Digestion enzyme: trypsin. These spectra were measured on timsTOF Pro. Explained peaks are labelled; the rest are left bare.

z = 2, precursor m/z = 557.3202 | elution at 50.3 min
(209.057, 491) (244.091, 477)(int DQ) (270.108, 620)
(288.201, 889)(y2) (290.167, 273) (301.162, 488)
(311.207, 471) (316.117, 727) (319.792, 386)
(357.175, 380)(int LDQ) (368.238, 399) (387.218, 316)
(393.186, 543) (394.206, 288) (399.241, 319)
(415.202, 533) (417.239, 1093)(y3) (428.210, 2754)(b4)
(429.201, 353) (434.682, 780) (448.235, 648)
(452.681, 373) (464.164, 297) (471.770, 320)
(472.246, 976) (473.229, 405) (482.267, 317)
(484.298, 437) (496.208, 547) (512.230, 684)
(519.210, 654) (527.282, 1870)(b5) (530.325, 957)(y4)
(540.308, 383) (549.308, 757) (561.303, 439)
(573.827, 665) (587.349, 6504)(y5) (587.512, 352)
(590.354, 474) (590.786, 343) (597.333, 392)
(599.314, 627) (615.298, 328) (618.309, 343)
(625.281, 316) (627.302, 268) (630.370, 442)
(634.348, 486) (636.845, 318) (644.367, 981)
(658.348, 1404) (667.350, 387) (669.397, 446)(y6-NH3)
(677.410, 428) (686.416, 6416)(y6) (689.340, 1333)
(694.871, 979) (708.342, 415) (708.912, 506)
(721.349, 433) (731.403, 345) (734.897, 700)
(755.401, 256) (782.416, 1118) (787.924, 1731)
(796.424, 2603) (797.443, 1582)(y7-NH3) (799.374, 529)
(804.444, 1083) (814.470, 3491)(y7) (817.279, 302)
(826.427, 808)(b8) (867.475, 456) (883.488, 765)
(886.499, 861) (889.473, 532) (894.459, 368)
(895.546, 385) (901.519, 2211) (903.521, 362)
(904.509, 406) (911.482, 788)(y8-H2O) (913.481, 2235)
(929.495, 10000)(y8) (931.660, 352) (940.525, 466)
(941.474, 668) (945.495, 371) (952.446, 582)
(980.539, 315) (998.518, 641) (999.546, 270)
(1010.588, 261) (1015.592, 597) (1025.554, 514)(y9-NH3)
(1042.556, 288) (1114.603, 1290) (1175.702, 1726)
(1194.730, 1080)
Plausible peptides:
1. ALDQVGLEIR - 99%
Chemical formula: C48H84N14O16 | Calculated mass: 1112.6190 Da | Matched intensity: 43% | Backbone bonds with an ion: 7 of 9 | Stretches of unproven order: A1-L2, I9-R10